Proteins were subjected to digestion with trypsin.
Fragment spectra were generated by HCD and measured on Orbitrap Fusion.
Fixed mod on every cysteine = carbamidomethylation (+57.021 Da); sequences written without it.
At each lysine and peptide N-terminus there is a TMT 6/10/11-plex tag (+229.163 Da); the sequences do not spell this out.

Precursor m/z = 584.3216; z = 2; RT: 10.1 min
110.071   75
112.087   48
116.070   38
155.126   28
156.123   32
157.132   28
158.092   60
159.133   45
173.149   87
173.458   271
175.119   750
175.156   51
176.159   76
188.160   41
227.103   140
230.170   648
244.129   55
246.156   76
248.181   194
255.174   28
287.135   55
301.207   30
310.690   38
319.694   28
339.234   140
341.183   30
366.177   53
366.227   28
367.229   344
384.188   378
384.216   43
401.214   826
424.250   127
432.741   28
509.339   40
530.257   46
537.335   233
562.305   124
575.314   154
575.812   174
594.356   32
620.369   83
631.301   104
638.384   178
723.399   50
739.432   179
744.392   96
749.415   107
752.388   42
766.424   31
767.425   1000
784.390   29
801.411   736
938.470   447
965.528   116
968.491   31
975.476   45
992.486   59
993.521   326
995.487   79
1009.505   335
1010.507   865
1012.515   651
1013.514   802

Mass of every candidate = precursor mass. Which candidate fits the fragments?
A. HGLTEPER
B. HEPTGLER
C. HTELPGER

Answer: A
The b and y ions that match come to 15 for A, 7 for B and 6 for C.

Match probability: 99%
Peak assignments: 110.071 [H immonium], 112.087 [R-NH3 immonium], 158.092 [y1-NH3], 175.119 [y1], 227.103 [internal EP], 230.170 [cleaved tag], 287.135 [y2-NH3], 310.690 [b4-H2O++], 319.694 [b4++], 339.234 [a1], 367.229 [b1], 384.188 [y3-NH3], 384.216 [b5++], 401.214 [y3], 424.250 [b2], 432.741 [b6++], 509.339 [a3], 530.257 [y4], 537.335 [b3], 575.314 [precursor-H2O++], 575.812 [precursor-NH3++], 620.369 [b4-H2O], 631.301 [y5], 638.384 [b4], 739.432 [a5], 744.392 [y6], 749.415 [b5-H2O], 767.425 [b5], 784.390 [y7-NH3], 801.411 [y7], 965.528 [a7], 993.521 [b7]